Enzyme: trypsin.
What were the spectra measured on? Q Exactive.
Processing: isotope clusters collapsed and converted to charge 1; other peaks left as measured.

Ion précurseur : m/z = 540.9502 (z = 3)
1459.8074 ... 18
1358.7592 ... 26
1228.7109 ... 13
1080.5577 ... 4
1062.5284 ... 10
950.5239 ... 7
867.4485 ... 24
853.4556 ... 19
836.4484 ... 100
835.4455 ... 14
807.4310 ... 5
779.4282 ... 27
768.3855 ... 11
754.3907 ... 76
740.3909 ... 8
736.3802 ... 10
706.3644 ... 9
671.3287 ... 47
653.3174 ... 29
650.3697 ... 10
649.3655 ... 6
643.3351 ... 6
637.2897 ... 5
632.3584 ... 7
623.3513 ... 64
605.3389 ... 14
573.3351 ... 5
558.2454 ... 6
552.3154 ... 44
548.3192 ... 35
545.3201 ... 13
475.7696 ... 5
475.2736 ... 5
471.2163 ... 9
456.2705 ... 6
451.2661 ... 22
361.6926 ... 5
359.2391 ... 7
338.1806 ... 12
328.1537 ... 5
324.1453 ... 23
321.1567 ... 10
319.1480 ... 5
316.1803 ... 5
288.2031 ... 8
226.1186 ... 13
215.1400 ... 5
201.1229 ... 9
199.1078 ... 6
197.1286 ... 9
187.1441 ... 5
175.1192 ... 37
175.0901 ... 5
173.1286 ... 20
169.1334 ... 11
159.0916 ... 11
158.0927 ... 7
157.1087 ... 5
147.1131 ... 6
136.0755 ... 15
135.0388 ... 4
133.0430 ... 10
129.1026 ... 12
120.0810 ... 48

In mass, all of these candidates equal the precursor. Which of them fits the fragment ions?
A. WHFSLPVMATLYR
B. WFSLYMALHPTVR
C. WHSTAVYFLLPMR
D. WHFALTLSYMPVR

A
The b and y ions that match come to 14 for A, 1 for B, 2 for C and 3 for D.

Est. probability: 99%
Marked peaks: 120.08 immonium F, 136.08 immonium Y, 157.11 y1-18, 158.09 y1-17, 159.09 immonium W, 169.13 int PV-28, 173.13 int SL-28, 175.12 y1, 187.14 int TL-28, 197.13 int PV, 201.12 int SL, 215.14 int TL, 321.16 y2-17, 324.15 b2, 338.18 y2, 451.27 y3, 471.22 b3, 552.32 y4, 558.25 b4, 605.34 y5-18, 623.35 y5, 643.34 a5, 653.32 b5-18, 671.33 b5, 736.38 y6-18, 740.39 a6, 754.39 y6, 768.39 b6, 835.45 y7-18, 853.46 y7, 867.45 b7, 950.52 y8